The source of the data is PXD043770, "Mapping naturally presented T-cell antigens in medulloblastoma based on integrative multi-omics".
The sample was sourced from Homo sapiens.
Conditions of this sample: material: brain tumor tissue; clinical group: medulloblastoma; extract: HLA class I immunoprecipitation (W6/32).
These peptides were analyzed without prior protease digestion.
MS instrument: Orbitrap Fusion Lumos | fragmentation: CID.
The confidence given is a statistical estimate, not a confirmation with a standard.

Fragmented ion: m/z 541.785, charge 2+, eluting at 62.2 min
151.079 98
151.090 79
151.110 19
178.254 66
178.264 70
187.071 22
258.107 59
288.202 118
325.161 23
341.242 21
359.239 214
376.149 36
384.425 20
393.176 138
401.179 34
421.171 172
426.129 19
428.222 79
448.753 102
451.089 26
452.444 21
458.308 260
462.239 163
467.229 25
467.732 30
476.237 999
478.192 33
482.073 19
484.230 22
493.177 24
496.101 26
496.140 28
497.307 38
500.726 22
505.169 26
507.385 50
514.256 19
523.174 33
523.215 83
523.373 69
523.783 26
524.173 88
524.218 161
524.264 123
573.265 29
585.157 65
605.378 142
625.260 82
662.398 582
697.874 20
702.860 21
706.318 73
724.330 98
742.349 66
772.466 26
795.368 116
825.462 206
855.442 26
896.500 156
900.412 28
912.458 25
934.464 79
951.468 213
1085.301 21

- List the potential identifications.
  GEAYGFVARI (prob. 0.99)

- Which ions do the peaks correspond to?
  - b9++, 476.237
- y6, 662.398
- y4, 458.308
- y3, 359.239
- b9, 951.468
- y7, 825.462
- b4, 421.171
- y8, 896.500
- y5, 605.378
- a4, 393.176
- y2, 288.202
- b8, 795.368
- y8++, 448.753
- b7, 724.330
- b6, 625.260
- b7-H2O, 706.318
- b3, 258.107
- b5, 478.192
- b9-H2O++ isotope, 467.732
- b9-H2O++, 467.229
- b2, 187.071

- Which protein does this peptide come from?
  von Willebrand factor (VWF, P04275), residues 131 to 140.

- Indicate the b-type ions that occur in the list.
  b2, b3, b4, b5, b6, b7, b8 and b9.

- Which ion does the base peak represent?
  The identity of the m/z 476.237 peak is b9++: the first 9 residues (GEAYGFVAR), charge 2+.